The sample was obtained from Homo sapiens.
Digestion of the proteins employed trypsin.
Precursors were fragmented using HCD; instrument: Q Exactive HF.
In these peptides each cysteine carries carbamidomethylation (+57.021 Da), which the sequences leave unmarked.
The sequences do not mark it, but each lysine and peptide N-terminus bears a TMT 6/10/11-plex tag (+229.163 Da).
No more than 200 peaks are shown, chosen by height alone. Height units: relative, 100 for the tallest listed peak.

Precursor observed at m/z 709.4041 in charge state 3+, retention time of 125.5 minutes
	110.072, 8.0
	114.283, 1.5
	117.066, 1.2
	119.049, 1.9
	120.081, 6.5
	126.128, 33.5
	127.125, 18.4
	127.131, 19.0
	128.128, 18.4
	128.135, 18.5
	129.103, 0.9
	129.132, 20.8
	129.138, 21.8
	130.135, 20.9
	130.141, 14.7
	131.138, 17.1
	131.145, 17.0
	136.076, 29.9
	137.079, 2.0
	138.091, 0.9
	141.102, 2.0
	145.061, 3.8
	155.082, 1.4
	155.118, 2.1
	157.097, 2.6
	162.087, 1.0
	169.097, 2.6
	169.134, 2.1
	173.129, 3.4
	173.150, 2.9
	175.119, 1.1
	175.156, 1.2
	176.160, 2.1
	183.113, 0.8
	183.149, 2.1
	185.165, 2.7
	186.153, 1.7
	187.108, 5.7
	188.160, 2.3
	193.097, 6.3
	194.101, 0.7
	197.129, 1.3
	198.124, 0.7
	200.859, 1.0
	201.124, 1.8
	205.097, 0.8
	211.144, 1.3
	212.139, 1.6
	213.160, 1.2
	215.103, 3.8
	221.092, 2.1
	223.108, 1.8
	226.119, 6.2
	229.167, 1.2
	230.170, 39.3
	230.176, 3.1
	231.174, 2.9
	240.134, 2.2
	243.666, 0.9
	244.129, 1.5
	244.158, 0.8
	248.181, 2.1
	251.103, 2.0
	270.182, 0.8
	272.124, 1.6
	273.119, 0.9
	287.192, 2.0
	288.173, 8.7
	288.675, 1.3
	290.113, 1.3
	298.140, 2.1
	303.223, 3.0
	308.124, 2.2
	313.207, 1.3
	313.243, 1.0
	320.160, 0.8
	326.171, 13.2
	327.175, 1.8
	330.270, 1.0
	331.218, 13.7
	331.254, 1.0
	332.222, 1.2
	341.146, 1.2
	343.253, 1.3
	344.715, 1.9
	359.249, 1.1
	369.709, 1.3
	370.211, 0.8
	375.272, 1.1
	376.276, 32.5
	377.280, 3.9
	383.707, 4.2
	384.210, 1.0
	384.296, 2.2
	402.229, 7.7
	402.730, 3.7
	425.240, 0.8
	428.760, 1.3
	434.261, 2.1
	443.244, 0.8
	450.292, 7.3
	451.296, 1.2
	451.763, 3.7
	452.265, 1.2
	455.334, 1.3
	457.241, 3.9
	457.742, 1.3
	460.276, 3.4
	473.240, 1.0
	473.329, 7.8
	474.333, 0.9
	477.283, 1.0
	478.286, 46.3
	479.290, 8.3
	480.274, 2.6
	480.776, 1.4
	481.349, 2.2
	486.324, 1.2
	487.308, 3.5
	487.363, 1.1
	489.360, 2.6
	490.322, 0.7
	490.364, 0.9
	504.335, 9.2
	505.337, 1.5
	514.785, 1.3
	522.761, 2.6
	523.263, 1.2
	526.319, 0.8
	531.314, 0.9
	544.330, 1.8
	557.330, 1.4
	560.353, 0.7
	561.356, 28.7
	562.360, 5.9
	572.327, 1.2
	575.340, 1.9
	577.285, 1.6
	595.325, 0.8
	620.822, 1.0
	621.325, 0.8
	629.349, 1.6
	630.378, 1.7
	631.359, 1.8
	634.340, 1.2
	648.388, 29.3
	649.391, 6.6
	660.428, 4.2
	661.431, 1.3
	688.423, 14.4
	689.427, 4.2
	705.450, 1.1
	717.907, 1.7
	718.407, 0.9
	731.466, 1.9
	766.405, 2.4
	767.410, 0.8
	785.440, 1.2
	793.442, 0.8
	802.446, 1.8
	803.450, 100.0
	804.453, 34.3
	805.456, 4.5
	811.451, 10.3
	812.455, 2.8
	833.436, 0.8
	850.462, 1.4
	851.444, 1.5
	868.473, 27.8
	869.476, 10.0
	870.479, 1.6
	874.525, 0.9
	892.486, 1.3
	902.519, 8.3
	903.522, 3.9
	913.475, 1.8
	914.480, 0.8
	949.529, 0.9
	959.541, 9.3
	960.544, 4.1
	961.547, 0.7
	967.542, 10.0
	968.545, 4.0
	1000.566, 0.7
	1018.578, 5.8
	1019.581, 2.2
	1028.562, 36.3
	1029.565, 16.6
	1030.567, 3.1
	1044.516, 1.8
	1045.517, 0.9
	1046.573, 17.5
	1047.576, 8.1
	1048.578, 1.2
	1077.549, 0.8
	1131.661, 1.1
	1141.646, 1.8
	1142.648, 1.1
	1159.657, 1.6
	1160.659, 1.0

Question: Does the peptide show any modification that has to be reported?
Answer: No reportable modification.

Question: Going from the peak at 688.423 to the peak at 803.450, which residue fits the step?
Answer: The residue mass of aspartate (D) is 115.027, which matches the gap of 115.027.

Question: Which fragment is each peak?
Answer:
int GS-CO: 117.07
F immonium: 120.08
reporter: 126.13
reporter: 127.13
reporter: 127.13
reporter: 128.13
reporter: 128.14
int VG-CO: 129.10
reporter: 129.13
reporter: 129.14
reporter: 130.14
reporter: 130.14
reporter: 131.14
reporter: 131.15
Y immonium: 136.08
Y immonium isotope: 137.08
int GS: 145.06
int VG: 157.10
int SI-CO: 173.13
int SI-H2O: 183.11
int PL-CO: 183.15
int IV-CO: 185.17
int DV-CO: 187.11
int GY-CO: 193.10
int GY-CO isotope: 194.10
int SI: 201.12
int PL: 211.14
int IV: 213.16
int DV: 215.10
int GY: 221.09
int YS-CO: 223.11
int VGS-H2O: 226.12
cleaved tag: 230.17
cleaved tag isotope: 231.17
int VGS: 244.13
y2-NH3++: 244.16
int YS: 251.10
int IVG: 270.18
int DVG: 272.12
int SGQ: 273.12
int GYS-H2O: 290.11
a1: 303.22
int GYS: 308.12
int VGY: 320.16
int PLD: 326.17
int PLD isotope: 327.18
b1: 331.22
b1 isotope: 332.22
y1-NH3: 359.25
y1: 376.28
y1 isotope: 377.28
int PLDV: 425.24
a2: 450.29
a2 isotope: 451.30
b2-H2O: 460.28
int FPLD: 473.24
b2: 478.29
b2 isotope: 479.29
y2-H2O: 486.32
y2-NH3: 487.31
y2: 504.34
y2 isotope: 505.34
y3-NH3: 544.33
b3-H2O: 557.33
y3: 561.36
y3 isotope: 562.36
b3: 575.34
y4-H2O: 630.38
y4-NH3: 631.36
y4: 648.39
y4 isotope: 649.39
a4: 660.43
a4 isotope: 661.43
b4: 688.42
b4 isotope: 689.43
b5-H2O: 785.44
y5-H2O: 793.44
b5: 803.45
b5 isotope: 804.45
b5 2nd isotope: 805.46
y5: 811.45
y5 isotope: 812.46
y6-H2O: 850.46
y6-NH3: 851.44
y6: 868.47
y6 isotope: 869.48
y6 2nd isotope: 870.48
a6: 874.53
b6: 902.52
b6 isotope: 903.52
y7-H2O: 949.53
b7: 959.54
b7 isotope: 960.54
b7 2nd isotope: 961.55
y7: 967.54
y7 isotope: 968.55
a8: 1018.58
a8 isotope: 1019.58
b8-H2O: 1028.56
b8-H2O isotope: 1029.57
b8-H2O 2nd isotope: 1030.57
b8: 1046.57
b8 isotope: 1047.58
b8 2nd isotope: 1048.58
a9: 1131.66
b9-H2O: 1141.65
b9-H2O isotope: 1142.65
b9: 1159.66
b9 isotope: 1160.66

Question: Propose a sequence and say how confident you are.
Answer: TFPLDVGSIVGYSGQK (99%)

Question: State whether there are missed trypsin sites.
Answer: No site was missed.

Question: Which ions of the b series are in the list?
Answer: b1, b2, b3, b4, b5, b6, b7, b8 and b9.

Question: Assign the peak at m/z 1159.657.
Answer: The peak at m/z 1159.657 is b9: the first 9 residues (TFPLDVGSI), charge 1+.